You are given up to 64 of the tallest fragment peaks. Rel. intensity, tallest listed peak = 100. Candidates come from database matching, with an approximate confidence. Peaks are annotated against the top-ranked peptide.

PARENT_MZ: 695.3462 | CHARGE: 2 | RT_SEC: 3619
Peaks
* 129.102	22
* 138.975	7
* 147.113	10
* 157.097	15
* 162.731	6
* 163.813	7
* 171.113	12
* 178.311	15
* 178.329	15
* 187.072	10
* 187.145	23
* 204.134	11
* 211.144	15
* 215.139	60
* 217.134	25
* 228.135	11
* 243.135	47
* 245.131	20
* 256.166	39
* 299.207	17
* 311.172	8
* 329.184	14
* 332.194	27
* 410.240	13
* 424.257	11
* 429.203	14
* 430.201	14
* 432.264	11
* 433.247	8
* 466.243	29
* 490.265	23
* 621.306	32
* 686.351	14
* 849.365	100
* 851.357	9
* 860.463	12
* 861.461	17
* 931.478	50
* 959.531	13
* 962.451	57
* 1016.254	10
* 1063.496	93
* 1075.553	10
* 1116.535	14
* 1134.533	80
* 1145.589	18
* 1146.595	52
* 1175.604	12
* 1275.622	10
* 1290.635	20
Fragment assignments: a_2+ (129.10) | y_1+ (147.11) | b_2+ (157.10) | int(VA) (171.11) | int(TL-CO) (187.15) | y_2+ (204.13) | int(TL) (215.14) | int(GVA) (228.14) | b_3+ (256.17) | int(GVAT) (329.18) | y_4+ (332.19) | b_5-H2O+ (410.24) | y_5+ (433.25) | y_6+ (490.27) | y_7+ (621.31) | p-H2O++ (686.35) | y_8+ (849.37) | y_9+ (962.45) | y_10+ (1063.50) | y_11-H2O+ (1116.54) | y_11+ (1134.53) | y_13+ (1290.64)
Putative IDs:
* VGVATLC[+125.0477]MGTGAGK (99%)
Modified residues: N-ethylmaleimide on C7
Molecular formula: C58H100N16O19S2
Calculated monoisotopic mass: 1388.6792 Da
Precursor error: -1.0 ppm
Bonds covered: 12 of 13
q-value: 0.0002
Protein match: acetyl-CoA C-acyltransferase (FGENESH: predicted gene_7.115, A0A0K3CDS0)
Organism: Rhodotorula toruloides
Observed mass: 1388.678 Da

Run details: Species listed for the study: Yarrowia lipolytica and Rhodotorula toruloides. Sample conditions: strain: IFO0880; material: cells; method: label-free data-dependent acquisition, Orbitrap Fusion Lumos. Protein cleavage by trypsin. Precursors were fragmented using HCD.